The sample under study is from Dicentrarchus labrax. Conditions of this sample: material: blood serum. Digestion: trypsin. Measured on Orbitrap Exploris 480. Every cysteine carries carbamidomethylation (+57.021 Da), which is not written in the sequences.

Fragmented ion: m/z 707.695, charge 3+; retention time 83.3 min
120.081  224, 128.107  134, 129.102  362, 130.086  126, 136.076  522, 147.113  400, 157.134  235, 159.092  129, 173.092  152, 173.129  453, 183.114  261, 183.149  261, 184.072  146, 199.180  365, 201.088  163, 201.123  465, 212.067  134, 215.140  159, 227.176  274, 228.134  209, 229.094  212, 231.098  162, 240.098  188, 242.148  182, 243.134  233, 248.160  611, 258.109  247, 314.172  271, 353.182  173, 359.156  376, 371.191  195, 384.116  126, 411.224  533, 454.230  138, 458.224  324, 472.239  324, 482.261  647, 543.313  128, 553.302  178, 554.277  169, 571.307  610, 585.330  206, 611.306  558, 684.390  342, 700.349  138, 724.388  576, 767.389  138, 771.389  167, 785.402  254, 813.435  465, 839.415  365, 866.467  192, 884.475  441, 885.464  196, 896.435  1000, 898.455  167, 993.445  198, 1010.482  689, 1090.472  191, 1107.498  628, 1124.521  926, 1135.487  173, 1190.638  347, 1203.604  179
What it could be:
#1 VTEQLIEAINNGDLEAYTK (prob. 0.99)
Formula: C92H149N23O34
Bonds covered: 16 of 18
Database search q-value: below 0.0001
Taxon: Dicentrarchus labrax
Observed mass: 2120.063 Da
Residues whose order the peaks leave open: V1-T2, E3-Q4
Assignments:
| m/z | ion |
|---|---|
| 129.102 | y_1-H2O+ |
| 130.086 | y_1-NH3+ |
| 136.076 | imm Y |
| 147.113 | y_1+ |
| 173.092 | internal EA-CO |
| 173.129 | a_2+ |
| 183.114 | b_2-H2O+ |
| 199.180 | internal LI-CO |
| 201.088 | internal EA |
| 201.123 | b_2+ |
| 215.140 | internal IE-CO |
| 227.176 | internal LI |
| 228.134 | internal IN |
| 229.094 | internal NN |
| 231.098 | internal TE |
| 240.098 | internal EQ-H2O |
| 242.148 | internal QL |
| 243.134 | internal IE |
| 248.160 | y_2+ |
| 258.109 | internal EQ |
| 314.172 | internal IEA |
| 353.182 | internal EQL-H2O |
| 359.156 | internal TEQ |
| 371.191 | internal EQL |
| 411.224 | y_3+ |
| 458.224 | b_4+ |
| 472.239 | internal TEQL |
| 482.261 | y_4+ |
| 543.313 | a_5+ |
| 553.302 | b_5-H2O+ |
| 554.277 | b_5-NH3+ |
| 571.307 | b_5+ |
| 611.306 | y_5+ |
| 684.390 | b_6+ |
| 724.388 | y_6+ |
| 813.435 | b_7+ |
| 839.415 | y_7+ |
| 866.467 | b_8-H2O+ |
| 884.475 | b_8+ |
| 896.435 | y_8+ |
| 993.445 | y_9-NH3+ |
| 1010.482 | y_9+ |
| 1107.498 | y_10-NH3+ |
| 1124.521 | y_10+ |